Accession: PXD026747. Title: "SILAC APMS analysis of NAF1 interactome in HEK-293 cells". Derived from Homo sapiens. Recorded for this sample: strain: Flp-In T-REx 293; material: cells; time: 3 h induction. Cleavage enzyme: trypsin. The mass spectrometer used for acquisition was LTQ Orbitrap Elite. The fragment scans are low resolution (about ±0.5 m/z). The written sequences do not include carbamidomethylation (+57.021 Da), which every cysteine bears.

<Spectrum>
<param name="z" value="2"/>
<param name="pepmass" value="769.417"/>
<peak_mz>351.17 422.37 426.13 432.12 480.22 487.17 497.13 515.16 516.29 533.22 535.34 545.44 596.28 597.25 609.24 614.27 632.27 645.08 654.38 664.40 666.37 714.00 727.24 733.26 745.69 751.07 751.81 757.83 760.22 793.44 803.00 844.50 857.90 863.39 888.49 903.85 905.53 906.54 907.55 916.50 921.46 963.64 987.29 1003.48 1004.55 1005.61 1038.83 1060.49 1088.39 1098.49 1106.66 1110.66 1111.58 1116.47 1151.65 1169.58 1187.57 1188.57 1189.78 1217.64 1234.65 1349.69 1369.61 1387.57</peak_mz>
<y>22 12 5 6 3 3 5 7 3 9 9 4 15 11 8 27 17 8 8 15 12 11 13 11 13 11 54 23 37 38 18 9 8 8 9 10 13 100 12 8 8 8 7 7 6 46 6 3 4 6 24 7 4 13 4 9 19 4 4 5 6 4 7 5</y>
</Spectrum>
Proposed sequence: STDQTVLEELASIK(+4) (prob. 99%)
Intensity explained: 59%
Backbone bonds with an ion: 11 of 13
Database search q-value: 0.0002
From protein: Ran-binding protein 9 (RANBP9, Q96S59)
Location: 392-405
Species: Homo sapiens
Order taken from the database: S1-T2, S12-I13
Explained peaks:
351.17  y3
422.37  y4
535.34  y5
664.40  y6
793.44  y7
906.54  y8
1005.61  y9
1106.66  y10
1234.65  y11
1349.69  y12
432.12  b4
533.22  b5
632.27  b6
1003.48  b9
1116.47  b10
1187.57  b11
1387.57  b13
888.49  y8-H2O
1217.64  y11-NH3
666.37  y12-H2O(2+)
515.16  b5-H2O
614.27  b6-H2O
1098.49  b10-H2O
1169.58  b11-H2O
1369.61  b13-H2O
760.22  precursor-H2O(2+)
907.55  y8+i
1188.57  b11+i